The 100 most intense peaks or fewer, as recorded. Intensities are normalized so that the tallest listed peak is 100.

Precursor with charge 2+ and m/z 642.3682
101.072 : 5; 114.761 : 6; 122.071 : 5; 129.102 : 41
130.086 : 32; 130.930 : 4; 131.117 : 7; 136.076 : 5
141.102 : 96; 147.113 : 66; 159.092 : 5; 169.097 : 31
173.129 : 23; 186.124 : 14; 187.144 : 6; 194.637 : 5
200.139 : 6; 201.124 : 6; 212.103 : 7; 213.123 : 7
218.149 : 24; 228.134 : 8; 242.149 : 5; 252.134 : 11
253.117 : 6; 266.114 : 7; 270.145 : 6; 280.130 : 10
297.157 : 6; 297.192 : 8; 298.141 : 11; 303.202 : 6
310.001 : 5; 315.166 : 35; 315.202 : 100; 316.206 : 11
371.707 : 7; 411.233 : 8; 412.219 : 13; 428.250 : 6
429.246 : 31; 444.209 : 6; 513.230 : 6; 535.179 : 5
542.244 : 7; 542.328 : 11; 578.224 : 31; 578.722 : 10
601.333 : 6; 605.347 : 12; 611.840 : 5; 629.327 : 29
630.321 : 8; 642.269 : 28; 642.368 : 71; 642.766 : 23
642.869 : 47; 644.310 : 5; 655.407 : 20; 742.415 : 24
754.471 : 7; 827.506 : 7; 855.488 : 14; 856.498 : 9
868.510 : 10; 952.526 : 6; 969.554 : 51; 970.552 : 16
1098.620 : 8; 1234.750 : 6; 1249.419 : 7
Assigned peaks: 315.20 y3, 141.10 int(PA-28), 642.37 precursor^2, 147.11 y1, 969.55 b8, 642.87 precursor^2 iso1, 129.10 y1-18, 315.17 b2, 130.09 y1-17, 429.25 y4, 169.10 int(PA), 629.33 b5, 218.15 y2, 742.42 b6, 655.41 y6, 970.55 b8 iso1, 855.49 b7, 186.12 b1, 412.22 y4-17, 316.21 y3 iso1, 298.14 b2-17, 542.33 y5, 868.51 y8, 856.50 b7 iso1, 411.23 y4-18, 297.19 y3-18, 228.13 int(LN), 1098.62 y10, 754.47 y7, 212.10 int(NP), 371.71 b6^2, 444.21 int(ETNV), 297.16 b2-18, 428.25 b7^2, 513.23 b4-17, 952.53 b8-17, 201.12 y2-17, 601.33 a5, 200.14 y2-18
Hits:
1. [Carbamidomethyl]-KETNVLLNPAK - likely
2. K[Carbamidomethyl]ETNVLLNPAK - unlikely
Same sequence; the site is what is uncertain.

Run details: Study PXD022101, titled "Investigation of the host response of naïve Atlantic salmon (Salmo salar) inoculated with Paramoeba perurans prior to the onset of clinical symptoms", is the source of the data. Sample species: Salmo salar. Sample details: material: blood serum. The peptides result from digestion with trypsin. These are HCD spectra acquired on Q Exactive.